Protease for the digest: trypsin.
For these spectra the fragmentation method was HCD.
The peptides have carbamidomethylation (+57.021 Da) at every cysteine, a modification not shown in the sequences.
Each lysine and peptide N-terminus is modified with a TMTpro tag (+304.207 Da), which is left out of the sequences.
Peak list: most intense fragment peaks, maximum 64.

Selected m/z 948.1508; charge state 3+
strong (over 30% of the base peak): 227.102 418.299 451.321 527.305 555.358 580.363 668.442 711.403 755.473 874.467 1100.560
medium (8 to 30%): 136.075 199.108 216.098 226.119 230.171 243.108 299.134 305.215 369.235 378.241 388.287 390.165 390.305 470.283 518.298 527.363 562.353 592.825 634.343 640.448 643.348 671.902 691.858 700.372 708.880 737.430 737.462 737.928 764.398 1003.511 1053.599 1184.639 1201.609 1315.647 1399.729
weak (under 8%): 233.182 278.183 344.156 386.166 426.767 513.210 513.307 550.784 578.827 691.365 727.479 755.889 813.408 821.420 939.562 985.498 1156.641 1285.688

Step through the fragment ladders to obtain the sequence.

Precursor m/z 948.1508, charge 3+, neutral mass 2841.431 Da.

Series: y; read from: C-terminus; start: water plus a proton (19.018):
y1 451.321: +432.303 = K(+304.21)
y2 580.363: +129.042 = E
y3 711.403: +131.040 = M
y4 874.467: +163.064 = Y
y5 1003.511: +129.044 = E
y6 1100.560: +97.049 = P
y7 1201.609: +101.049 = T
y8 1315.647: +114.038 = N
MH+ minus the last y ion: 1526.79 = unidentified residues

b ladder (N-terminus first), start = proton (1.007):
b1 418.299: +417.292 = L/I with the terminal +304.21
b2 555.358: +137.059 = H
b3 668.442: +113.084 = L/I
b4 755.473: +87.031 = S
b6 939.562: +184.089 = a gap that fits P + S (order open)
b7 1053.599: +114.037 = N
b8 1184.639: +131.040 = M
b9 1285.688: +101.049 = T
b10 1399.729: +114.041 = N

b 1399.729 plus y 1315.647 differs from the neutral mass plus two protons by 128.07 = Q

The steps fix LHLS{184.089}NMTNQNTPEYMEK, where a mass stands for residues that they leave open. Mass does not tell L from I, so L stands for either.

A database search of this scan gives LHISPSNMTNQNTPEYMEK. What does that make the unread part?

PS accounts for the 184.089 gap (calc. 184.085).
Its calculated mass is 2841.429 Da, and the precursor gives 2841.431.

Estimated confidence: near certain
Assigned peaks:
- 136.075: immonium Y
- 199.108: internal TP
- 216.098: internal TN
- 227.102: internal PE
- 243.108: internal NQ
- 278.183: b2++
- 299.134: internal PSN
- 305.215: cleaved tag
- 344.156: internal TNQ
- 369.235: b4-H2O++
- 378.241: b4++
- 386.166: internal SPSN
- 390.165: internal PEY
- 390.305: a1
- 418.299: b1
- 426.767: b5++
- 451.321: y1
- 470.283: b6++
- 518.298: b7-H2O++
- 527.305: b7++
- 527.363: a2
- 550.784: y6++
- 555.358: b2
- 562.353: y2-H2O
- 580.363: y2
- 592.825: b8++
- 634.343: b9-H2O++
- 640.448: a3
- 643.348: b9++
- 668.442: b3
- 691.365: b10-H2O++
- 691.858: b10-NH3++
- 700.372: b10++
- 711.403: y3
- 727.479: a4
- 737.462: b4-H2O
- 755.473: b4
- 755.889: b11-NH3++
- 764.398: b11++
- 821.420: b12++
- 874.467: y4
- 939.562: b6
- 985.498: y5-H2O
- 1003.511: y5
- 1053.599: b7
- 1100.560: y6
- 1156.641: a8
- 1184.639: b8
- 1201.609: y7
- 1285.688: b9
- 1315.647: y8
- 1399.729: b10